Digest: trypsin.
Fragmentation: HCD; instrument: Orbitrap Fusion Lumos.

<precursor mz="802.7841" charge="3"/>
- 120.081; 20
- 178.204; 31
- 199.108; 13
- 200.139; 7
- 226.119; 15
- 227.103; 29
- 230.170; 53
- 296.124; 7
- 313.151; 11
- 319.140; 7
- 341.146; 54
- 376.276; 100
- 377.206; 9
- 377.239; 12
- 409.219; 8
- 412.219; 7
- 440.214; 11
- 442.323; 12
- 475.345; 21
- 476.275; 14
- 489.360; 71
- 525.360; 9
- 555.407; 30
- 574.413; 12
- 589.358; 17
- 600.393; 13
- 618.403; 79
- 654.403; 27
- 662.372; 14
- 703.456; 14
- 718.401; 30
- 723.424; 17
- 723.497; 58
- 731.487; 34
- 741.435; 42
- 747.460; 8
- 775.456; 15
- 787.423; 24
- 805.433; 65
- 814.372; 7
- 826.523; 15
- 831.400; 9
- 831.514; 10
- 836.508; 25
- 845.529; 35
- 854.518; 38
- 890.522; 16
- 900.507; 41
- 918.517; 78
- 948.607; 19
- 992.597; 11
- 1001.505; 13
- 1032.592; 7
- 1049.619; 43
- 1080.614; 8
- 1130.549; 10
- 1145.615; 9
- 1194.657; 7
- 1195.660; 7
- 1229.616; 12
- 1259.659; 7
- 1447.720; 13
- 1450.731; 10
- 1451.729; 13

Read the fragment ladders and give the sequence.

Precursor m/z 802.7841, charge 3+, neutral mass 2405.330 Da.

y ions: C-terminus first, starting mass water plus a proton (19.018):
y1 376.276: +357.258 = K(+229.16)
y2 489.360: +113.084 = L/I
y3 618.403: +129.043 = E
y4 731.487: +113.084 = L/I
y5 845.529: +114.042 = N
y6 992.597: +147.068 = F
y7 1049.619: +57.022 = G
From the final y ion to the whole peptide (MH+): 1356.72 = an unresolved gap

The b ions, taken from the N-terminus, build up from a proton (1.007):
b1 377.206: +376.199 = M(+15.99) with the terminal +229.16
b2 476.275: +99.069 = V
b3 589.358: +113.083 = L/I
b4 718.401: +129.043 = E
b5 805.433: +87.032 = S
b6 918.517: +113.084 = L/I

b 918.517 plus y 1049.619 differs from the neutral mass plus two protons by 439.21 = an unresolved gap

Putting the steps together: (tmt)-M(ox)VLESL[439.21]GFNLELK(tmt). This is not a full sequence. Leu and Ile weigh the same, so both are written L.

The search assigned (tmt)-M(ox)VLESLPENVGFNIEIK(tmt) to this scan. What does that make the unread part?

The gap of 439.21 is PENV, calculated 439.207.
Whole peptide: calculated 2405.328 Da, measured 2405.330.

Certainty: very strong
Peak labels:
120.081 → imm. F
199.108 → int. PE-CO
227.103 → int. PE
230.170 → cleaved tag
319.140 → int. GFN
341.146 → int. PEN
376.276 → y1
377.206 → b1
440.214 → int. PENV
476.275 → b2
489.360 → y2
525.360 → b3-CH4SO
589.358 → b3
600.393 → y3-H2O
618.403 → y3
654.403 → b4-CH4SO
718.401 → b4
731.487 → y4
741.435 → b5-CH4SO
787.423 → b5-H2O
805.433 → b5
845.529 → y5
854.518 → b6-CH4SO
890.522 → a6
900.507 → b6-H2O
918.517 → b6
992.597 → y6
1032.592 → y7-NH3
1049.619 → y7
1080.614 → b8-CH4SO
1194.657 → b9-CH4SO
1195.660 → b9-CH4SO iso1